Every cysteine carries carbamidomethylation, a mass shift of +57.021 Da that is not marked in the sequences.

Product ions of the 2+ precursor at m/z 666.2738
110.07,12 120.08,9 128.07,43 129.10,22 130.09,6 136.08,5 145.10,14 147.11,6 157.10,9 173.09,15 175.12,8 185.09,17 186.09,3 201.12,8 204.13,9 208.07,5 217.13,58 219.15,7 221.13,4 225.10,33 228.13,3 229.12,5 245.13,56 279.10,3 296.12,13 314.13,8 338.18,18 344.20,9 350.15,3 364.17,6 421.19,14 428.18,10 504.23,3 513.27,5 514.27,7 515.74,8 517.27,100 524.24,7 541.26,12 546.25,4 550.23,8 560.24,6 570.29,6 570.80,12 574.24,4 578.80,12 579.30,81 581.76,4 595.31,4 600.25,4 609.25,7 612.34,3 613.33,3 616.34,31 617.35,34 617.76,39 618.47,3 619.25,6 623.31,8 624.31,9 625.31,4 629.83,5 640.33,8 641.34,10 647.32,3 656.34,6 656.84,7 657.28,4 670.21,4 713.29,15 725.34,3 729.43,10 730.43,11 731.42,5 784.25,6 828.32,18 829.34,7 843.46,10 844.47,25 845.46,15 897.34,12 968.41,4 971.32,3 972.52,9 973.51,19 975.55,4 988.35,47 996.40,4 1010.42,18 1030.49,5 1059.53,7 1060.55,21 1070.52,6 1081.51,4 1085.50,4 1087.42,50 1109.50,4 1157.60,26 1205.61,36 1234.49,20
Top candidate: PFVCDYEGCGK, 99%
Modified residues: only the fixed ones
Chemical formula: C57H82N14O19S2
Theoretical neutral mass: 1330.5322 Da
Share of listed intensity explained: 27%
Protein: Transcription factor IIIA (GTF3A, Q92664)
Residues: 69-79
Protein's organism: Homo sapiens
Observed mass: 1330.533 Da
Order not fixed by the main ion series: none
Peaks accounted for:
147.11	y1 +K
204.13	y2 +G
364.17	y3 +C
421.19	y4 +G
550.23	y5 +E
713.29	y6 +Y
828.32	y7 +D
988.35	y8 +C
1087.42	y9 +V
1234.49	y10 +F
245.13	b2 +PF
344.20	b3 +V
504.23	b4 +C
619.25	b5 +D
129.10	y1-18
130.09	y1-17
971.32	y8-17
217.13	a2
120.08	immonium F
136.08	immonium Y

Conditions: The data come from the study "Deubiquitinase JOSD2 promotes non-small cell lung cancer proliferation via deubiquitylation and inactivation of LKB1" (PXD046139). Organism: Homo sapiens. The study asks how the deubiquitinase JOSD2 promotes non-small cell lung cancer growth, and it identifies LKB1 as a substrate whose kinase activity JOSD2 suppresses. Peptides were produced with trypsin as the protease. The mass spectrometer used was Q Exactive Plus, with HCD as the fragmentation method.